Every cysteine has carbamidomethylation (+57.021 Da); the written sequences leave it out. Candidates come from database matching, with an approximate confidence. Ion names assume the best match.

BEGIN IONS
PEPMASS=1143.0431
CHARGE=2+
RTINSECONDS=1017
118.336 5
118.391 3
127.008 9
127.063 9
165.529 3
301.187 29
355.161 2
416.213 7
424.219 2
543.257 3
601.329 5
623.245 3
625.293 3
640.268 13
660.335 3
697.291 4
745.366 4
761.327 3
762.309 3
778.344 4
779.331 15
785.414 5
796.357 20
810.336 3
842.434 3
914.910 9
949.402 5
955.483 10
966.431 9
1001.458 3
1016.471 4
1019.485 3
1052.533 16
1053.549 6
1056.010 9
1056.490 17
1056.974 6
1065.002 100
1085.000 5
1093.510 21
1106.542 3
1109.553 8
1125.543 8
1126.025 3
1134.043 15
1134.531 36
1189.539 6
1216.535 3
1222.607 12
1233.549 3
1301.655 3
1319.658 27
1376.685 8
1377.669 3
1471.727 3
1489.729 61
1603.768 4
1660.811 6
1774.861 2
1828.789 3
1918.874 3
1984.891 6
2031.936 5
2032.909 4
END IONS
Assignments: 301.187 y3; 355.161 internal-PP[+15.9949]GS; 416.213 y4; 424.219 b5; 601.329 y6; 625.293 b7; 660.335 y14^2+; 745.366 y16^2+; 778.344 b9-H2O; 779.331 b9-NH3; 785.414 y8; 796.357 b9; 842.434 y9; 949.402 b11-NH3; 955.483 y10; 966.431 b11; 1016.471 y22^2+; 1052.533 y11; 1056.490 y23-NH3^2+; 1065.002 y23^2+; 1085.000 y24-NH3^2+; 1093.510 y24^2+; 1109.553 y12; 1134.043 precursor-H2O^2+; 1134.531 precursor-NH3^2+; 1222.607 y13; 1233.549 b14; 1301.655 y14-H2O; 1319.658 y14; 1376.685 y15; 1471.727 y16-H2O; 1489.729 y16; 1603.768 y17; 1918.874 y21; 1984.891 b22; 2031.936 y22
Rank 1: VGPP[+15.9949]GSNGNP[+15.9949]GPP[+15.9949]GPP[+15.9949]GPSGKDGPK
Match confidence: 0.75
Could also be: none of these, 0.25

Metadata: Organism: Homo sapiens. Degenerated human intervertebral disc tissues from patients undergoing surgery for low back pain were graded histologically as mild or severe degeneration. Label-free proteomics compared protein abundance between the two groups, with matched plasma also analysed. Conditions of this sample: material: intervertebral disc; clinical group: degenerative disc disease. Protease used: trypsin. MS2 spectra: HCD, acquired on Q Exactive HF.